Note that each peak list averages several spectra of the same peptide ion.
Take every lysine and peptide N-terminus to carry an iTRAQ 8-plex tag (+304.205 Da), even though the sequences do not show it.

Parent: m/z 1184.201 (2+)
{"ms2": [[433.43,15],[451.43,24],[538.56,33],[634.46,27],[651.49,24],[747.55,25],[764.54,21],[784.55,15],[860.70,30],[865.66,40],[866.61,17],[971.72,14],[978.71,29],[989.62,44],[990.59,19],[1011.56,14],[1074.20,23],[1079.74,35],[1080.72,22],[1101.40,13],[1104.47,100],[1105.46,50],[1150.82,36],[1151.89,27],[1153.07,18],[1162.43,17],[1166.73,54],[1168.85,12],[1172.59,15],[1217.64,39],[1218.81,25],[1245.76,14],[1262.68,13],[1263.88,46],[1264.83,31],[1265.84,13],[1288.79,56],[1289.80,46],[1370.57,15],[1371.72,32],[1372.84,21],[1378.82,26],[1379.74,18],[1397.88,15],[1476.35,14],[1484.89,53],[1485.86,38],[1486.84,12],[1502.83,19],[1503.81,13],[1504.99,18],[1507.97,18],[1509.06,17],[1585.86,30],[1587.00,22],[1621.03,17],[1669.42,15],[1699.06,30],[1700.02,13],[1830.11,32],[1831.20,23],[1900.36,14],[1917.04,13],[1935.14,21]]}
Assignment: QSNILEDLATLTLLSK
Confidence: 0.99
Chemical formula: C91[13C]14H183N25[15N]2O33 | Calculated mass: 2366.3882 Da | Share of listed intensity explained: 79% | Organism: Arabidopsis thaliana | Residues whose order the peaks leave open: S2-I4
Assignments: 433.43 is b1 or y1-H2O; 451.43 is y1; 538.56 is y2; 634.46 is b3 or y3-NH3; 651.49 is y3; 747.55 is b4 or y4-NH3; 764.54 is y4; 860.70 is b5; 865.66 is y5; 866.61 is y5 M+1; 971.72 is b6-H2O; 978.71 is y6; 989.62 is b6; 990.59 is b6 M+1; 1079.74 is y7; 1080.72 is y7 M+1; 1104.47 is b7; 1105.46 is b7 M+1; 1150.82 is y8; 1151.89 is y8 M+1; 1217.64 is b8; 1218.81 is b8 M+1; 1263.88 is y9; 1264.83 is y9 M+1; 1288.79 is b9; 1289.80 is b9 M+1; 1371.72 is b10-H2O; 1372.84 is b10-H2O M+1; 1378.82 is y10; 1379.74 is y10 M+1; 1484.89 is b11-H2O; 1485.86 is b11-H2O M+1; 1502.83 is b11; 1503.81 is b11 M+1; 1507.97 is y11; 1509.06 is y11 M+1; 1585.86 is b12-H2O; 1587.00 is b12-H2O M+1; 1621.03 is y12; 1699.06 is b13-H2O; 1830.11 is b14; 1831.20 is b14 M+1; 1935.14 is y15

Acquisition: Source species: Arabidopsis thaliana. The data were collected using CID fragmentation. Fragment masses are of low resolution, good to about 0.5 m/z.